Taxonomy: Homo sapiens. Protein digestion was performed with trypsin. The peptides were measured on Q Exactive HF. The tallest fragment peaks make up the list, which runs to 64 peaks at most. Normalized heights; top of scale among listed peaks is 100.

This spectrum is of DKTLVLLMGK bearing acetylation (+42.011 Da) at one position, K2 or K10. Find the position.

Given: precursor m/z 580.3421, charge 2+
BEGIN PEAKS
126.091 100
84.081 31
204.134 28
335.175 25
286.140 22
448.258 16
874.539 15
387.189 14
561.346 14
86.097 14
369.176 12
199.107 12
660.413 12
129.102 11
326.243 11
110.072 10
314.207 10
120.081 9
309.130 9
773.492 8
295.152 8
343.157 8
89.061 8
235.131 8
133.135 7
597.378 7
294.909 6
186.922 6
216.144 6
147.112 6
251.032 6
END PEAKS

Site = K2; peptide = DK[+42.0106]TLVLLMGK. y2 at 204.134, b2 at 286.140 and y3 at 335.175 will fit K2 but will not fit K10.

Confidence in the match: 99%
Peak identities: Imm-K-NH3 84.081 | Imm-L/I 86.097 | Imm-K(ac)-NH3 126.091 | y1-H2O 129.102 | y1 147.112 | y2 204.134 | b2 286.140 | int(TLV) 314.207 | int(LVL) 326.243 | y3 335.175 | b3-H2O 369.176 | b3 387.189 | y4 448.258 | y5 561.346 | y6 660.413 | y7 773.492 | y8 874.539